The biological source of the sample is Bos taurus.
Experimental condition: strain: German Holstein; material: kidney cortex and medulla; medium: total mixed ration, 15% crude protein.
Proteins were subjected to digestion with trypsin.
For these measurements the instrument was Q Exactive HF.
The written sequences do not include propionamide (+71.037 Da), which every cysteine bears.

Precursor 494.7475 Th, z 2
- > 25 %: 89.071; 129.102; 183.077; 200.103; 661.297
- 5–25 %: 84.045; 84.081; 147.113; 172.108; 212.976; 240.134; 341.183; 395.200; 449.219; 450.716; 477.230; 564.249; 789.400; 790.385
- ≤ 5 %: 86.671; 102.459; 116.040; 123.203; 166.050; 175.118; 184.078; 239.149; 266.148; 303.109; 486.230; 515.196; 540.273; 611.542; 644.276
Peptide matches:
1. AQKPDCQK 0.99
Mods: only the fixed ones
Elemental formula: C40H69N13O14S
Precursor mass error: -0.3 ppm
Share of listed intensity explained: 79%
Cleavages seen: 5 of 7
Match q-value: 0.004
Protein match: Isoaspartyl peptidase/L-asparaginase (ASRGL1, Q32LE5)
Location: 157-164
Protein's organism: Bos taurus
Neutral mass: 987.480 Da
Specificity: one end was not made by the enzyme
Matched peaks: 84.045 is imm(Q-NH3), 84.081 is imm(K-NH3), 129.102 is y1-H2O, 147.113 is y1, 172.108 is a2, 183.077 is b2-NH3, 200.103 is b2, 341.183 is internal KPD, 395.200 is y6^2, 449.219 is y3, 450.716 is y7-NH3^2, 486.230 is precursor-NH3^2, 515.196 is internal PDCQ, 540.273 is b5, 564.249 is y4, 644.276 is y5-NH3, 661.297 is y5, 789.400 is y6